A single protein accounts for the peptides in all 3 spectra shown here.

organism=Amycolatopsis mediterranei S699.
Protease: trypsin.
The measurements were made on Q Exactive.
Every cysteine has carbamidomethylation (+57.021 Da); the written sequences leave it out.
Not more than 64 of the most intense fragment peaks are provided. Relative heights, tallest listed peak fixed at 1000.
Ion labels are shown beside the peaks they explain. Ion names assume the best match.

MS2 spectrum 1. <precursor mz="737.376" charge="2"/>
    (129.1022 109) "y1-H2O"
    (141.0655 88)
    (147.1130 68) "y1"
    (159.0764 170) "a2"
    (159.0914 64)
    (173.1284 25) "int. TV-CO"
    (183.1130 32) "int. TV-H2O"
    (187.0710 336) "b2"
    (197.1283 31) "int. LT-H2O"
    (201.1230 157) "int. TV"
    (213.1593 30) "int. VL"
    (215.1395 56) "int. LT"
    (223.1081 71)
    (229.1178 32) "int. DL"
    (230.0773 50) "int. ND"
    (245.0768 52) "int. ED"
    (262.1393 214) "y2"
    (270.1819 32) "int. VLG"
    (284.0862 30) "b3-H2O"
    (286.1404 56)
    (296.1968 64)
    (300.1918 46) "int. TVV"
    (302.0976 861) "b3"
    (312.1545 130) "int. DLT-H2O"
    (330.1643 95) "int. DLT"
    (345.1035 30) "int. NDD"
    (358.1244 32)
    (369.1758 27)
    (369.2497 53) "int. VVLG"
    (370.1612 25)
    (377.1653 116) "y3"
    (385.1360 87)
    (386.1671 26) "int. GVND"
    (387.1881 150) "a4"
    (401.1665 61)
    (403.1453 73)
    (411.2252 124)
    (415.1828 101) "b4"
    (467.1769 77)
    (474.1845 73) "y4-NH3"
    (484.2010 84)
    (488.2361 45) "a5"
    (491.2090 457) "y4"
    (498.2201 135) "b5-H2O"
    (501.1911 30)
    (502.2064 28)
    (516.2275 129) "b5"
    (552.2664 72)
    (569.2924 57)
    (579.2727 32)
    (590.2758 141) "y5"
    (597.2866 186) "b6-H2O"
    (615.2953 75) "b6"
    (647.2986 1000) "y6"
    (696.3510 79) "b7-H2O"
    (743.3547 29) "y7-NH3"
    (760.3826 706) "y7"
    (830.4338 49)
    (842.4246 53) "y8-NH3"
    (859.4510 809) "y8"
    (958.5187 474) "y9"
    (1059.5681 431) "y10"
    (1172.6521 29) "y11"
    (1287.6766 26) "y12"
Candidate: GEDLTVVLGVNDDK - confident

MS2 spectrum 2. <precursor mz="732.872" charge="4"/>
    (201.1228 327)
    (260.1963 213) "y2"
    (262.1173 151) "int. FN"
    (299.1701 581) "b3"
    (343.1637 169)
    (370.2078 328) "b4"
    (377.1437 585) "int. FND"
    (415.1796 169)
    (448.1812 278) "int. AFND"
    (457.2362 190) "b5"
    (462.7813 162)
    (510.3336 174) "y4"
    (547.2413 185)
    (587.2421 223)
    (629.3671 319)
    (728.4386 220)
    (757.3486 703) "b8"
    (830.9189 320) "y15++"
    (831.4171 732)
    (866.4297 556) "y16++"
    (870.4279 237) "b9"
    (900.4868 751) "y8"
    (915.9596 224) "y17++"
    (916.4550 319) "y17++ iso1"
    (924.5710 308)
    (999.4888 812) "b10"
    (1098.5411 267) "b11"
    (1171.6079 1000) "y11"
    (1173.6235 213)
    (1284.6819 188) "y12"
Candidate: AVQASGQDIEVVAFNDLGDVATM(ox)AHLLK - confident

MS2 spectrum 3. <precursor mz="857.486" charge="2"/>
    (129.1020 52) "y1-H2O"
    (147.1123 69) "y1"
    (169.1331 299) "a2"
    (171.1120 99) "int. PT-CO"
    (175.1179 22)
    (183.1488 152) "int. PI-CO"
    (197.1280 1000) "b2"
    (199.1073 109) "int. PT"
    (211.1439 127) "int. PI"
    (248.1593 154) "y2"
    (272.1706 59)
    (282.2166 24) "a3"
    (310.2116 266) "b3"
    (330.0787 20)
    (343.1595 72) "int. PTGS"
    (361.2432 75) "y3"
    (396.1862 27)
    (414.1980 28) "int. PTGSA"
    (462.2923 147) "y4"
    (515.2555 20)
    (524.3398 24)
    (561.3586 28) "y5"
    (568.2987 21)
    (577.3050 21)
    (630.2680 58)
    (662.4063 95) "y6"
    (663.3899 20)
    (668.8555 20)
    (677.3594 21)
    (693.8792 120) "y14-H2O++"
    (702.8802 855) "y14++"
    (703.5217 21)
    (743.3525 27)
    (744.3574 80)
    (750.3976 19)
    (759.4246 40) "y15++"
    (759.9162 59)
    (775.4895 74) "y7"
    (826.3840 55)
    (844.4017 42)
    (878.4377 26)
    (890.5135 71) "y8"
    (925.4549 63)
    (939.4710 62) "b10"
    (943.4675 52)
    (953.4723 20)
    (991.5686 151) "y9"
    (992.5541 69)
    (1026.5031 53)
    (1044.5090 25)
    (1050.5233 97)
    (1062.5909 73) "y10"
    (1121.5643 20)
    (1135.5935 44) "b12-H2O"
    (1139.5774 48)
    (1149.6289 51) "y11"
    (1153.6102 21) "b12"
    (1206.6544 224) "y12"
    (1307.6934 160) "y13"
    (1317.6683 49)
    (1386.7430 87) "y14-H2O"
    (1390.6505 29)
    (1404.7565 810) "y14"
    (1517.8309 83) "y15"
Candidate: VPIPTGSATDLTVTLTK - confident

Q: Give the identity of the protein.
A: Glyceraldehyde-3-phosphate dehydrogenase (RAM_14220, A0A9R0NVE4).

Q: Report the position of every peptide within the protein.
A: AVQASGQDIEVVAFNDLGDVATMAHLLK (20-47), GEDLTVVLGVNDDK (126-139), VPIPTGSATDLTVTLTK (234-250).

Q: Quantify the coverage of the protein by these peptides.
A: The covered part amounts to 59 of 334 residues (18%).